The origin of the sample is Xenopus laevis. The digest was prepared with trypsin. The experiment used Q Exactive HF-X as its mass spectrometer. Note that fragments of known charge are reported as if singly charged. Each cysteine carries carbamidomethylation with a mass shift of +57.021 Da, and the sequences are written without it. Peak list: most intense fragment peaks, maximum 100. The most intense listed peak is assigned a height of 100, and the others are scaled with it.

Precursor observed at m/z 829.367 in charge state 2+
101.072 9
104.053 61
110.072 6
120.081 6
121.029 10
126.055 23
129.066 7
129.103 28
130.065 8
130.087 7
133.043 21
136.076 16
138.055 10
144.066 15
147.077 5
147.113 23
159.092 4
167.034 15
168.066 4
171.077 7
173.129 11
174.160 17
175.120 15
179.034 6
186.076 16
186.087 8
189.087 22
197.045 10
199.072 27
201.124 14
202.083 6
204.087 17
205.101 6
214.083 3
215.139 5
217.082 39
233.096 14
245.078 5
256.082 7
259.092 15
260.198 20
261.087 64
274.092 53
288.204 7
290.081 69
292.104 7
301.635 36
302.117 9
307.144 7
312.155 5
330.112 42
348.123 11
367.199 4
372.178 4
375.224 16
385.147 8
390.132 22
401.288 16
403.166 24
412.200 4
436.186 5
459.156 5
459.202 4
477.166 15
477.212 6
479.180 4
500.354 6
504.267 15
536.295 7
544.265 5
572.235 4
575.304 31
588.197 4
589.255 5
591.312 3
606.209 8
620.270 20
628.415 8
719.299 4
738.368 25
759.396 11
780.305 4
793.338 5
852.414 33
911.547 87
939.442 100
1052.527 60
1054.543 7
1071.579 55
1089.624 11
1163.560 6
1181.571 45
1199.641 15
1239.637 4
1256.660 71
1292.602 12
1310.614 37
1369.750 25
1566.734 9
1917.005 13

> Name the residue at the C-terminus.
Lysine, i.e. K.

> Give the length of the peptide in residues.
Its length is 14 residues.

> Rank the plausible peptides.
DTMEELSNYAEDLK
Probability correct: 0.99

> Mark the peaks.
{"104.05": "imm(M)", "129.10": "y1-H2O+", "130.09": "y1-NH3+", "136.08": "imm(Y)", "147.11": "y1+", "189.09": "a2+", "199.07": "b2-H2O+", "217.08": "b2+", "260.20": "y2+", "330.11": "b3-H2O+", "348.12": "b3+", "372.18": "internal-EEL", "375.22": "y3+", "390.13": "internal-MEE", "436.19": "internal-SNYA", "459.16": "b4-H2O+", "477.17": "b4+", "479.18": "internal-YAED", "504.27": "y4+", "575.30": "y5+", "588.20": "b5-H2O+", "606.21": "b5+", "719.30": "b6+", "738.37": "y6+", "852.41": "y7+", "939.44": "y8+", "1052.53": "y9+", "1163.56": "y10-H2O+", "1181.57": "y10+", "1292.60": "y11-H2O+", "1310.61": "y11+"}

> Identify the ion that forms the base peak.
The peak at m/z 939.442 is y8+: the last 8 residues (SNYAEDLK), charge 1+.

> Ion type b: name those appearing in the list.
b2, b3, b4, b5 and b6.